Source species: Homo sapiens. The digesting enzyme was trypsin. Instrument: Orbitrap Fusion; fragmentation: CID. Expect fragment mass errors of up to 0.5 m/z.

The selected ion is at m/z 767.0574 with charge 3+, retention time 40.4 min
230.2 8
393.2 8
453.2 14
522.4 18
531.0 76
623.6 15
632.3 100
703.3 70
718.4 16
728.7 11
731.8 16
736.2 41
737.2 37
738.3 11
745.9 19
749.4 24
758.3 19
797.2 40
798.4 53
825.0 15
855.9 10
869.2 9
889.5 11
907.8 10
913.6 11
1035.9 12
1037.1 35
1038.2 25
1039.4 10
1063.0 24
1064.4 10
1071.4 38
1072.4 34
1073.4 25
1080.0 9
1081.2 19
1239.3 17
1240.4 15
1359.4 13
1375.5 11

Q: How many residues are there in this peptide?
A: Number of residues: 17.

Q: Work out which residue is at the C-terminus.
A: R = arginine.

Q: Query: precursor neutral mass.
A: Take the m/z, subtract 1.00728, multiply what remains by 3, and you get 2298.150 Da.

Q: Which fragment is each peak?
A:
- b1, 393.2
- y8 2+, 531.0
- y10 2+, 632.3
- y14 2+, 825.0
- b11 2+, 855.9
- y15 2+, 889.5
- b7, 1037.1
- b7 13C, 1038.2
- b16 2+, 1063.0
- b9, 1239.3
- b9 13C, 1240.4
- y11-H2O, 1359.4

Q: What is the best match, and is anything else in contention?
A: (tmt)-YEESLADSDNK(tmt)GVNSGR (confidence 99%)

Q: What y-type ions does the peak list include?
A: y8, y10, y14 and y15.

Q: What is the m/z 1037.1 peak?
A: Peak at m/z 1037.1, assigned b7: the first 7 residues (YEESLAD), charge 1+.

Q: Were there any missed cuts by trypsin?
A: missed=1; after K11.

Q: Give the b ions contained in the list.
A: b1, b7, b9, b11 and b16.